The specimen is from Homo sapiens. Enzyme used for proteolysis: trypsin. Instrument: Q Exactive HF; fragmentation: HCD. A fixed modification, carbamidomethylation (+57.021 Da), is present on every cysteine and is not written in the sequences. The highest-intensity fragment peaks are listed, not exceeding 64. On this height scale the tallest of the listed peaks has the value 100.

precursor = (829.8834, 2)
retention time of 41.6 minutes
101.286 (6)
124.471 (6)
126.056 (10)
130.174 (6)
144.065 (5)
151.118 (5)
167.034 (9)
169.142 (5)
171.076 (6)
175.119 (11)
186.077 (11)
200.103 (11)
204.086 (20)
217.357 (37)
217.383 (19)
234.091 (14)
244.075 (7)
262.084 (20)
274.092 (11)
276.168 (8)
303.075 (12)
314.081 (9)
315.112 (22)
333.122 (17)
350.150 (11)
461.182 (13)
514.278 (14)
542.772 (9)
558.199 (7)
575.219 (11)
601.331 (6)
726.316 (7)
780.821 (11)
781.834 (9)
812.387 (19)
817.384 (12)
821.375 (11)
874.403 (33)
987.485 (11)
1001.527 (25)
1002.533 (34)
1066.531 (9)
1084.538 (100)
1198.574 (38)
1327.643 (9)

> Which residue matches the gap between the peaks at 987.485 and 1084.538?
Gap 97.053: proline (P), residue mass 97.053.

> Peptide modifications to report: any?
The answer is no.

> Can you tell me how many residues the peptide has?
The peptide has 15 residues.

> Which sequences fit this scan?
CTAQNPLGSTDTHTR
Confidence: 0.99

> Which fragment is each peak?
y10 (1084.538); y11 (1198.574); y8 (874.403); b3-H2O (315.112); b2 (262.084); b3 (333.122); a2 (234.091); y4 (514.278); b4 (461.182); y7 (817.384); y9 (987.485); b5 (575.219); y1 (175.119); parent-NH3++ (821.375); int. AQ (200.103); y10-H2O (1066.531); y10++ (542.772); y2 (276.168); b5-NH3 (558.199); b2-H2O (244.075)

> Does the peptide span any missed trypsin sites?
The peptide contains none.

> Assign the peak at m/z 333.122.
m/z 333.122 is identified as b3, representing the first 3 residues (CTA), charge 1+.

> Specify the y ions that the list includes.
y1, y2, y4, y7, y8, y9, y10 and y11.